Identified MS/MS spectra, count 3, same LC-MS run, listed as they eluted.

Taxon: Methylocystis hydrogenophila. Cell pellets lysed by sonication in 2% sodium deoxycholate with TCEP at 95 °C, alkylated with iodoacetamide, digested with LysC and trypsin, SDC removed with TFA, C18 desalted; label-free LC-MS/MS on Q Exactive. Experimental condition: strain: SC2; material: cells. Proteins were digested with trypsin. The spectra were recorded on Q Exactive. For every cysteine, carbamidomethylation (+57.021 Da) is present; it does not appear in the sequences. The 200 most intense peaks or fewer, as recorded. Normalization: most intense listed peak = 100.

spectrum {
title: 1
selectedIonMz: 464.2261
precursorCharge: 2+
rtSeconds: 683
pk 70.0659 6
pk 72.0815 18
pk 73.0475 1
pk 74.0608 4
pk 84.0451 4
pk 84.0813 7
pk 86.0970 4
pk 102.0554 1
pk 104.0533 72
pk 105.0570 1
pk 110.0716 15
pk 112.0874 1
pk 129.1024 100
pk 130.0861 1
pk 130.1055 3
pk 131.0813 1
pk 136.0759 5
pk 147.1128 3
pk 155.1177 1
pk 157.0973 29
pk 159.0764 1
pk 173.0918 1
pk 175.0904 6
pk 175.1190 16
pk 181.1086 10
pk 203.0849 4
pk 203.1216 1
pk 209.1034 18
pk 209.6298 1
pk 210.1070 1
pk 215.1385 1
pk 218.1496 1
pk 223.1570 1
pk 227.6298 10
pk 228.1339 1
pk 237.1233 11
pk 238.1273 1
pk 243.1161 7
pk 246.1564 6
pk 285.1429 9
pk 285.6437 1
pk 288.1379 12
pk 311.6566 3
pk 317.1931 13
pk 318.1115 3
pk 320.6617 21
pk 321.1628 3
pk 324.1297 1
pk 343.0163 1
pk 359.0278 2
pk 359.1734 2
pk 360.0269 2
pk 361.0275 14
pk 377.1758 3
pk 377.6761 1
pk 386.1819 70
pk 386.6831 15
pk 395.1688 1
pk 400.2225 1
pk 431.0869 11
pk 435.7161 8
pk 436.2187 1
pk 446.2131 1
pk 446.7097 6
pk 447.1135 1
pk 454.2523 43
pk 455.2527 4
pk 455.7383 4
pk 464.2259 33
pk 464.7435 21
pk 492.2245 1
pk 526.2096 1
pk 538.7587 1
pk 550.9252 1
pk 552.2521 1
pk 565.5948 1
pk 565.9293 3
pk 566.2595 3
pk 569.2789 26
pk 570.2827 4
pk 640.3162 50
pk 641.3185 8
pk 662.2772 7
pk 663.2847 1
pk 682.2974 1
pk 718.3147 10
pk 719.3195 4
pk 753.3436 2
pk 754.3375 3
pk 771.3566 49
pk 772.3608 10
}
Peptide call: GVMADHAAR, 99%
Intensity explained: 81%; Cleavages seen: 8 of 8
Assignments: 72.0815 is immonium V | 104.0533 is immonium M | 105.0570 is immonium M 13C | 110.0716 is immonium H | 112.0874 is immonium R-NH3 | 129.1024 is a2 | 130.1055 is a2 13C | 157.0973 is b2 | 175.0904 is int MA-CO | 175.1190 is y1 | 181.1086 is int HA-CO | 203.0849 is int MA | 209.1034 is int HA | 210.1070 is int HA 13C | 227.6298 is y4^2+ | 228.1339 is y4^2+ 13C | 246.1564 is y2 | 285.1429 is y5^2+ | 285.6437 is y5^2+ 13C | 288.1379 is b3 | 311.6566 is y6-H2O^2+ | 317.1931 is y3 | 318.1115 is int MAD | 320.6617 is y6^2+ | 321.1628 is y6^2+ 13C | 324.1297 is int ADH | 359.1734 is b4 | 386.1819 is y7^2+ | 386.6831 is y7^2+ 13C | 395.1688 is int ADHA | 435.7161 is y8^2+ | 436.2187 is y8^2+ 13C | 454.2523 is y4 | 455.2527 is y4 13C | 464.2259 is precursor^2+ | 552.2521 is y5-NH3 | 569.2789 is y5 | 570.2827 is y5 13C | 640.3162 is y6 | 641.3185 is y6 13C | 682.2974 is b7 | 754.3375 is y7-NH3 | 771.3566 is y7 | 772.3608 is y7 13C

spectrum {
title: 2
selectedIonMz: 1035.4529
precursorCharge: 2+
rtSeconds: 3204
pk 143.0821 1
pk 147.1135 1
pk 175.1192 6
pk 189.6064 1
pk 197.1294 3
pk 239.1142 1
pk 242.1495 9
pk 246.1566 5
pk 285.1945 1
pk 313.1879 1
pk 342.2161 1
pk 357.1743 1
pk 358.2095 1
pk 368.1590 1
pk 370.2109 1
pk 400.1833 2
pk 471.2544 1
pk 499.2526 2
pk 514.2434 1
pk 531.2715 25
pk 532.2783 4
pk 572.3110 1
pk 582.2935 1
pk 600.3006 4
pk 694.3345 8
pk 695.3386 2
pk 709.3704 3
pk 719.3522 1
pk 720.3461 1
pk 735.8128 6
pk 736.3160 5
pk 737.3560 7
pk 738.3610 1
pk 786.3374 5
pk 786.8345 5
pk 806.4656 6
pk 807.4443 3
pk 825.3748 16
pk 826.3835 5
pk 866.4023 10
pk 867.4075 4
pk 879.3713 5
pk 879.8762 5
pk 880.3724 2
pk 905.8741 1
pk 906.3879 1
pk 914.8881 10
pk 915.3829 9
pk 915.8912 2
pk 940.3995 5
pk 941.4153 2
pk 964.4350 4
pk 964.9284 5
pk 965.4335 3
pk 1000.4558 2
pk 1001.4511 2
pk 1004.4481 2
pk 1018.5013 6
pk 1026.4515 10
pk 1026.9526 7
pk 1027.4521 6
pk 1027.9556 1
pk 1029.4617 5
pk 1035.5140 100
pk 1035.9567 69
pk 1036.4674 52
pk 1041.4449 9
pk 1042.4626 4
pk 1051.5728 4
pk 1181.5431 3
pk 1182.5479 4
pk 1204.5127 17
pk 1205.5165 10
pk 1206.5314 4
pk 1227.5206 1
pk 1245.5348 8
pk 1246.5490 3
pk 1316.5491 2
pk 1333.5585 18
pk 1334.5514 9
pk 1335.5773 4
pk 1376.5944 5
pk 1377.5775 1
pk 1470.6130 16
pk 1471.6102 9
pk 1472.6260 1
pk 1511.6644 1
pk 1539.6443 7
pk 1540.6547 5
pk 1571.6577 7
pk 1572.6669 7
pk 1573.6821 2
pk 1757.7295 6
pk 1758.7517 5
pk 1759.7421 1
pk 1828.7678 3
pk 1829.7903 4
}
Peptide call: AAVAGETHEYTDMYPGMAR, 99%
Intensity explained: 53%; Cleavages seen: 15 of 18
Assignments: 143.0821 is b2 | 175.1192 is y1 | 239.1142 is int TH | 242.1495 is b3 | 246.1566 is y2 | 285.1945 is a4 | 313.1879 is b4 | 342.2161 is a5 | 368.1590 is int ETH | 370.2109 is b5 | 471.2544 is a6 | 499.2526 is b6 | 514.2434 is y5-NH3 | 531.2715 is y5 | 532.2783 is y5 13C | 582.2935 is b7-H2O | 600.3006 is b7 | 694.3345 is y6 | 695.3386 is y6 13C | 719.3522 is b8-H2O | 735.8128 is y12^2+ | 736.3160 is y12^2+ 13C | 737.3560 is b8 | 738.3610 is b8 13C | 786.3374 is y13^2+ | 786.8345 is y13^2+ 13C | 825.3748 is y7 | 826.3835 is y7 13C | 866.4023 is b9 | 867.4075 is b9 13C | 879.3713 is y15^2+ | 879.8762 is y15^2+ 13C | 880.3724 is y15^2+ 13C2 | 905.8741 is y16-H2O^2+ | 914.8881 is y16^2+ | 915.3829 is y16^2+ 13C | 915.8912 is y16^2+ 13C2 | 940.3995 is y8 | 1026.4515 is precursor-H2O^2+ | 1026.9526 is precursor-H2O^2+ 13C | 1027.4521 is precursor-H2O^2+ 13C2 | 1027.9556 is precursor-H2O^2+ 13C3 | 1029.4617 is b10 | 1041.4449 is y9 | 1204.5127 is y10 | 1205.5165 is y10 13C | 1227.5206 is b12-H2O | 1245.5348 is b12 | 1246.5490 is b12 13C | 1333.5585 is y11 | 1334.5514 is y11 13C | 1376.5944 is b13 | 1470.6130 is y12 | 1471.6102 is y12 13C | 1472.6260 is y12 13C2 | 1539.6443 is b14 | 1540.6547 is b14 13C | 1571.6577 is y13 | 1572.6669 is y13 13C | 1573.6821 is y13 13C2 | 1757.7295 is y15 | 1828.7678 is y16

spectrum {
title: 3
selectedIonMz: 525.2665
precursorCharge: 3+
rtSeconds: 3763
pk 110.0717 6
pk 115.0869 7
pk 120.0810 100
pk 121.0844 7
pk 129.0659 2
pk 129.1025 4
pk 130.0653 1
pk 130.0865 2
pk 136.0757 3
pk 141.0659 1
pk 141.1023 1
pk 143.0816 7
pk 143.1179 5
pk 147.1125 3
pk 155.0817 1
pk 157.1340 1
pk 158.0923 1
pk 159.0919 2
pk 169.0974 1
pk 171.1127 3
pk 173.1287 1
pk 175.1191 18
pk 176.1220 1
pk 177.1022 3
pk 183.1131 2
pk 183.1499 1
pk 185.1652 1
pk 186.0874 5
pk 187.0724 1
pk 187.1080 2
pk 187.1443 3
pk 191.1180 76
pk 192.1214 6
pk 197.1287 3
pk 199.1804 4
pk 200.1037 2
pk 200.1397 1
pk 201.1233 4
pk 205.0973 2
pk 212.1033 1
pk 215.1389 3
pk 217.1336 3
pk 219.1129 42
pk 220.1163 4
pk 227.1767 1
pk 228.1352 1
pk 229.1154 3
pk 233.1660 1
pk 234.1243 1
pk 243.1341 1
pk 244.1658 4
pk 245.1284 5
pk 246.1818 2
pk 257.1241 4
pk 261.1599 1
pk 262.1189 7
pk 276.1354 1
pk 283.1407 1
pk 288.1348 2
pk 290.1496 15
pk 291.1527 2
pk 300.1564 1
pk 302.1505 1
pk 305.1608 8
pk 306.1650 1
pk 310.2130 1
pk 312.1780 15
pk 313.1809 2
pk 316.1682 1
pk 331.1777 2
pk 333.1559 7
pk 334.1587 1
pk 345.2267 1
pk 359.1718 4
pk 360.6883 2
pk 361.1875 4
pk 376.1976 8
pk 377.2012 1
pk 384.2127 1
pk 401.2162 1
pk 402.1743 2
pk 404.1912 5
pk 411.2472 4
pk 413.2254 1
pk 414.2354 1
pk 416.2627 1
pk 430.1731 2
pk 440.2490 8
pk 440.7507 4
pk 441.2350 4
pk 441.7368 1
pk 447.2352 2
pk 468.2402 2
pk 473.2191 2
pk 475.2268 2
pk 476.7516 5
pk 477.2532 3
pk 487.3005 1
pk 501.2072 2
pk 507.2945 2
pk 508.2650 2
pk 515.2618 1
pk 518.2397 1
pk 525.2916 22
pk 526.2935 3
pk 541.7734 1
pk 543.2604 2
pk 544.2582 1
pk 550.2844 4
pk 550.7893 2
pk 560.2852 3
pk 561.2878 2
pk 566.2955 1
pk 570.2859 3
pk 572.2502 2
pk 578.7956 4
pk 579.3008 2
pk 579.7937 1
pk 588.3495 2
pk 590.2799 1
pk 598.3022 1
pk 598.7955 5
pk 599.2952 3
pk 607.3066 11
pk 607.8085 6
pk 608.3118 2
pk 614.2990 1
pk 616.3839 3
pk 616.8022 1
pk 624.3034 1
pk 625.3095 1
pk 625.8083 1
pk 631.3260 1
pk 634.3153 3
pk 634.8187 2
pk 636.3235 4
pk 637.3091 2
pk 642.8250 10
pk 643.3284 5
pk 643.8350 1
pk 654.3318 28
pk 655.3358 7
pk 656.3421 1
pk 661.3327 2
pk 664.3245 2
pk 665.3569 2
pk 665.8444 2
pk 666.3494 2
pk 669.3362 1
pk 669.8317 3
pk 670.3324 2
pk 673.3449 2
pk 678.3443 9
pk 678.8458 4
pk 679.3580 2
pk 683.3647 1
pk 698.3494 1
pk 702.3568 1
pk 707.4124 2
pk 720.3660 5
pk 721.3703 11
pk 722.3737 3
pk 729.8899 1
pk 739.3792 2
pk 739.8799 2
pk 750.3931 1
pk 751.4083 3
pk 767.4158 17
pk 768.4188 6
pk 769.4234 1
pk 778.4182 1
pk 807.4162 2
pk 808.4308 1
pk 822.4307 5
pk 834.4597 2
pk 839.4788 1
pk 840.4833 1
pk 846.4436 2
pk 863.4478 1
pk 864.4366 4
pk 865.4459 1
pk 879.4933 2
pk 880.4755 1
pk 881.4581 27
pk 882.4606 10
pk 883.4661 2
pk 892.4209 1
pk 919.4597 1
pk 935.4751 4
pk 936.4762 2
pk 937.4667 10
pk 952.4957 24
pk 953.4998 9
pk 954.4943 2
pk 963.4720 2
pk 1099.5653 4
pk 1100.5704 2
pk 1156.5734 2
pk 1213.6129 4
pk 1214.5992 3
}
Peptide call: AFAAGGFANLENVHR, 99%
Intensity explained: 70%; Cleavages seen: 12 of 14
Assignments: 110.0717 is immonium H | 115.0869 is int AA-CO | 120.0810 is immonium F | 121.0844 is immonium F 13C | 129.0659 is int AG | 143.0816 is int AA | 158.0923 is y1-NH3 | 175.1191 is y1 | 176.1220 is y1 13C | 177.1022 is int GF-CO | 186.0874 is int AN | 191.1180 is a2 | 192.1214 is a2 13C | 200.1037 is int AAG | 200.1397 is int NL-CO | 205.0973 is int GF | 215.1389 is int LE-CO | 219.1129 is b2 | 220.1163 is b2 13C | 228.1352 is int NL | 243.1341 is int LE | 257.1241 is int AAGG | 262.1189 is int GGF | 276.1354 is int GFA | 290.1496 is b3 | 291.1527 is b3 13C | 312.1780 is y2 | 313.1809 is y2 13C | 333.1559 is int FAN | 334.1587 is int FAN 13C | 361.1875 is b4 | 384.2127 is y6^2+ | 411.2472 is y3 | 441.2350 is y7^2+ | 441.7368 is y7^2+ 13C | 447.2352 is a6 | 468.2402 is y8-NH3^2+ | 475.2268 is b6 | 476.7516 is y8^2+ | 477.2532 is y8^2+ 13C | 508.2650 is y4-NH3 | 541.7734 is y9-NH3^2+ | 550.2844 is y9^2+ | 550.7893 is y9^2+ 13C | 570.2859 is y10-NH3^2+ | 578.7956 is y10^2+ | 579.3008 is y10^2+ 13C | 598.3022 is y11-H2O^2+ | 598.7955 is y11-NH3^2+ | 599.2952 is y11-NH3^2+ 13C | 607.3066 is y11^2+ | 607.8085 is y11^2+ 13C | 608.3118 is y11^2+ 13C2 | 634.3153 is y12-NH3^2+ | 634.8187 is y12-NH3^2+ 13C | 636.3235 is y5-H2O | 637.3091 is y5-NH3 | 642.8250 is y12^2+ | 643.3284 is y12^2+ 13C | 643.8350 is y12^2+ 13C2 | 654.3318 is y5 | 655.3358 is y5 13C | 656.3421 is y5 13C2 | 669.3362 is y13-H2O^2+ | 669.8317 is y13-NH3^2+ | 670.3324 is y13-NH3^2+ 13C | 678.3443 is y13^2+ | 678.8458 is y13^2+ 13C | 750.3931 is y6-NH3 | 767.4158 is y6 | 768.4188 is y6 13C | 769.4234 is y6 13C2 | 863.4478 is y7-H2O | 864.4366 is y7-NH3 | 865.4459 is y7-NH3 13C | 881.4581 is y7 | 882.4606 is y7 13C | 883.4661 is y7 13C2 | 935.4751 is y8-NH3 | 936.4762 is y8-NH3 13C | 952.4957 is y8 | 953.4998 is y8 13C | 1099.5653 is y9 | 1100.5704 is y9 13C | 1213.6129 is y11